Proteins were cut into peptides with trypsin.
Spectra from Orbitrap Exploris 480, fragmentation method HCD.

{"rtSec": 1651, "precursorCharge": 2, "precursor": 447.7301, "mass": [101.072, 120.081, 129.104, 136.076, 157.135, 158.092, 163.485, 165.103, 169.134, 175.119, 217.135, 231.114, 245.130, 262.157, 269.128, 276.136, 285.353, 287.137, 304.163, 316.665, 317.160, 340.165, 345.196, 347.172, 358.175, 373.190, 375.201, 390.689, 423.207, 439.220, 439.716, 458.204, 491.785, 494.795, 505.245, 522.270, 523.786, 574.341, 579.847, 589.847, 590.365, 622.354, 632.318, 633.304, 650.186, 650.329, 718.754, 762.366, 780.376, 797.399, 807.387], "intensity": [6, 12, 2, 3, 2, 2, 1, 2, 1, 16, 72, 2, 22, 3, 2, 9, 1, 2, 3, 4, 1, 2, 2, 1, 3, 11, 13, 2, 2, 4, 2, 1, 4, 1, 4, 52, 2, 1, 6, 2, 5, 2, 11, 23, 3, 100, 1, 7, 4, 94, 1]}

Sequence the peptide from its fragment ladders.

The precursor's neutral mass is 893.446 Da, given m/z 447.7301 and charge 2+.

Beginning at water plus a proton (19.018), read the y ions from the C-terminus:
y1 175.119: +156.101 = R
y2 304.163: +129.044 = E
y3 375.201: +71.038 = A
y4 522.270: +147.069 = F
y5 650.329: +128.059 = Q
y6 797.399: +147.070 = F
Delta mass, final y ion to intact peptide (MH+): 97.05 = P

Beginning at a proton (1.007), read the b ions from the N-terminus:
b2 245.130: +244.123 = a gap consistent with F + P, or L/I + M
b3 373.190: +128.060 = Q

With a calculated mass of 893.440 Da, PFQFAER is the matched peptide.

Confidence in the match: almost certain
Assigned peaks: 101.072 = immonium Q, 120.081 = immonium F, 158.092 = y1-NH3+, 175.119 = y1+, 217.135 = a2+, 245.130 = b2+, 276.136 = internal FQ, 287.137 = y2-NH3+, 304.163 = y2+, 316.665 = y5-H2O++, 345.196 = a3+, 347.172 = internal QFA, 358.175 = y3-NH3+, 373.190 = b3+, 375.201 = y3+, 390.689 = y6-NH3++, 423.207 = internal FQF, 439.220 = precursor-NH3++, 505.245 = y4-NH3+, 522.270 = y4+, 632.318 = y5-H2O+, 633.304 = y5-NH3+, 650.329 = y5+, 780.376 = y6-NH3+, 797.399 = y6+